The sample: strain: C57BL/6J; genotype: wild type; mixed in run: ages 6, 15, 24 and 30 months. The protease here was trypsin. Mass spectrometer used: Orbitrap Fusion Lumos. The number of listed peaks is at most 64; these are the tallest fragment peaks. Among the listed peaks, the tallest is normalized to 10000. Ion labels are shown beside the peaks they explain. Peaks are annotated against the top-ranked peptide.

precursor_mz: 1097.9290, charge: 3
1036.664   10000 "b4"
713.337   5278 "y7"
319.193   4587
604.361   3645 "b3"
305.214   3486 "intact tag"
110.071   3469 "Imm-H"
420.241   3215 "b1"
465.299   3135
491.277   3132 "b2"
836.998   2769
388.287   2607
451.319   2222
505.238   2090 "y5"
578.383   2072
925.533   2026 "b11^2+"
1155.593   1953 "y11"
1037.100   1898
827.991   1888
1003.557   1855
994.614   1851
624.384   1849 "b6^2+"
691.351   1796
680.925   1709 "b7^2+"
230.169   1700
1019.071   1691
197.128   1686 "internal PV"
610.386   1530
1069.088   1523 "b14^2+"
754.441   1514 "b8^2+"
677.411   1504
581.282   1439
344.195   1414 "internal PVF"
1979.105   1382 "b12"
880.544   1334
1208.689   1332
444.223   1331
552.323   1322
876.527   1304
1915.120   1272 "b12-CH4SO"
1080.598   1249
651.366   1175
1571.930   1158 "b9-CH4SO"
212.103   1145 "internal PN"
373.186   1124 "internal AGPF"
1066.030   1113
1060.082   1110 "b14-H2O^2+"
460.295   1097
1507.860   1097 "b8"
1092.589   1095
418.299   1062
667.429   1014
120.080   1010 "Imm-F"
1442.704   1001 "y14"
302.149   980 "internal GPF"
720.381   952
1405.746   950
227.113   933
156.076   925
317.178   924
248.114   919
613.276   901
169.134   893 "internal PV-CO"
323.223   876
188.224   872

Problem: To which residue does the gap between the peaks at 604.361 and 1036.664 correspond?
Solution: The spacing of 432.303 matches lysine (K) with a TMTpro tag, whose residue mass is 432.302.

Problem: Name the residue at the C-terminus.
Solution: Asparagine [N].

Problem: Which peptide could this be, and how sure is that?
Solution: [TMTpro]-DAIK[TMTpro]PNLM[Oxidation]QTLEGTPVFVHAGPFAN - 0.99

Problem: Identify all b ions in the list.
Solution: b1, b2, b3, b4, b6, b7, b8, b11, b12 and b14.

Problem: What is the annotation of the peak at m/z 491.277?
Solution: The signal at m/z 491.277 corresponds to b2, namely the first 2 residues (DA), charge 1+.

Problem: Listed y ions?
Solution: y5, y7, y11 and y14.

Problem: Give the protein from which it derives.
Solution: C-1-tetrahydrofolate synthase, cytoplasmic (Mthfd1, Q922D8), residues 617 to 641; the same sequence is also encoded elsewhere (other genes: 1).